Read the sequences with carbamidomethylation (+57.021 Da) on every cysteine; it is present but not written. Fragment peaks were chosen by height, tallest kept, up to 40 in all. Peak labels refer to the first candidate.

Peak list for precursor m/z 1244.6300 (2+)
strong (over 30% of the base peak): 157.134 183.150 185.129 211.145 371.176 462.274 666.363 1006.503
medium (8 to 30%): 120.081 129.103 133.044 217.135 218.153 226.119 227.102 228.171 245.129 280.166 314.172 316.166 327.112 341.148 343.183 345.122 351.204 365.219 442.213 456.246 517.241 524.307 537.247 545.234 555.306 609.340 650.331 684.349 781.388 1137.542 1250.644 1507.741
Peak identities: y2 (218.153), y3 (365.219), y4 (462.274), y5 (609.340), y6 (666.363), y9 (1006.503), y10 (1137.542), y11 (1250.644), y14 (1507.741), b2 (185.129), b3 (314.172), b5 (524.307), b6 (684.349), b7 (781.388), y1-H2O (129.103), a2 (157.134), int PL-CO (183.150), int PL (211.145), int FP-CO (217.135), int PQ (226.119), int EP (227.102), int FP (245.129), int PFA (316.166), int CPS-H2O (327.112), int PQD (341.148), int CPS (345.122), int PLC (371.176), int PSISA (456.246), int PQDGF (545.234), imm F (120.081), imm C(cam) (133.044)
First choice: ALEPLCPSISAVIMPQDGFPFAK
Est. probability: 99%
Mods: only the fixed ones
Precursor error: -3.5 ppm
Intensity explained: 84%
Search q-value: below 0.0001
Protein match: Cystathionine gamma-synthase (met-7, P38675)
Location: 123-145
Taxon: Neurospora crassa
Order taken from the database: A1-L2, P4-L5, S8-I9, S10-V12, P15-D17, A22-K23

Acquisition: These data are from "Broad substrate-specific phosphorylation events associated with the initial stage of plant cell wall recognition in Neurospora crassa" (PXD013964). Organism: Neurospora crassa. The sample: strain: FGSC 2489; genotype: wild type; medium: Vogel's salts, pre-grown on 2% sucrose; treatment: cellobiose; dose: 0.5%; time: 2 minute. Proteolysis was carried out with trypsin. Tandem mass spectra were obtained on Q Exactive.